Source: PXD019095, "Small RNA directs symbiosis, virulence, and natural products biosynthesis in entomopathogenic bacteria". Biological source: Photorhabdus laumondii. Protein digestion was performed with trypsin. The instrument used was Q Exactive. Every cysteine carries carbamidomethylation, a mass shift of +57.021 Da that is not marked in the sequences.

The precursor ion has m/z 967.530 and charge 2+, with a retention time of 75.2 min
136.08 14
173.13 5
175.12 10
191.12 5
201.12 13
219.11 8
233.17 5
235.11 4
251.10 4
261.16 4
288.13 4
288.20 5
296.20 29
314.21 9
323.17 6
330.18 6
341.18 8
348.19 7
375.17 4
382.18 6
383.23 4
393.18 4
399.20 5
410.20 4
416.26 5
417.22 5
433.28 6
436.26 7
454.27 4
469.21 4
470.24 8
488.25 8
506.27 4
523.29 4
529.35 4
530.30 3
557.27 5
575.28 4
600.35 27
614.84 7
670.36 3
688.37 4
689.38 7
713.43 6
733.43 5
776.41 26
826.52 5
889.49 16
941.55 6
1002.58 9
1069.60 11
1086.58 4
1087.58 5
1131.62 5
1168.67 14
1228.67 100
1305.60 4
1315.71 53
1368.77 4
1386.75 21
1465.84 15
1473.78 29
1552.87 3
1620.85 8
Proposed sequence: LSLFSASPELLSCLQLR
Probability: 99%
Other possibilities: -
Modified residues: only the fixed ones
Chemical formula: C86H144N22O26S
Matched intensity: 62%
Bonds covered: 15 of 16
Protein match: Ribosomal RNA large subunit methyltransferase K/L (rlmL, Q7N612)
Protein's organism: Photorhabdus laumondii
Peaks accounted for: a2 = 173.13; y1 = 175.12; b2 = 201.12; internal LF-CO = 233.17; internal FS = 235.11; internal LF = 261.16; y2 = 288.20; b3-H2O = 296.20; b3 = 314.21; internal SLF-H2O = 330.18; internal SLF = 348.19; internal FSAS = 393.18; y3 = 416.26; y4 = 529.35; b5-H2O = 530.30; y10++ = 614.84; b7-H2O = 688.37; y5 = 689.38; y6 = 776.41; y7 = 889.49; y8 = 1002.58; y9 = 1131.62; y10 = 1228.67; y11 = 1315.71; y12 = 1386.75; y13 = 1473.78; y14 = 1620.85